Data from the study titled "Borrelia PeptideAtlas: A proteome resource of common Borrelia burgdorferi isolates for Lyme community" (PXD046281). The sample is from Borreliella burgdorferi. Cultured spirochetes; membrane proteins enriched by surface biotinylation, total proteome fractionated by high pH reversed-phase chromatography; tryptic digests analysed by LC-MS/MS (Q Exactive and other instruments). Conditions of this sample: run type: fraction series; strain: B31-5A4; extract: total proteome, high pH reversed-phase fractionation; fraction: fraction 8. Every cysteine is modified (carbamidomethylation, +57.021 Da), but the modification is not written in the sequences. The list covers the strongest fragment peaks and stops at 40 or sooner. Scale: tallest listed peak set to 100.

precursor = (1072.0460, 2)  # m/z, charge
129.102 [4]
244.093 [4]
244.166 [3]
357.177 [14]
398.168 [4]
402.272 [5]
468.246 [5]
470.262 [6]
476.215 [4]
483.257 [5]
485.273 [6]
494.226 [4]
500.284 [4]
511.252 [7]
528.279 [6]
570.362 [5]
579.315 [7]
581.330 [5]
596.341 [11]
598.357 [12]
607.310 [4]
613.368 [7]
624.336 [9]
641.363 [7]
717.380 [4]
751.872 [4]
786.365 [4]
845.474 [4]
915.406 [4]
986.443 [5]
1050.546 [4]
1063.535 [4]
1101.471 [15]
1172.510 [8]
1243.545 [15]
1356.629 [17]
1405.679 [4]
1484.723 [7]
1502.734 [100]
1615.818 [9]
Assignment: no peptide assigned
Precursor neutral mass: 2142.077 Da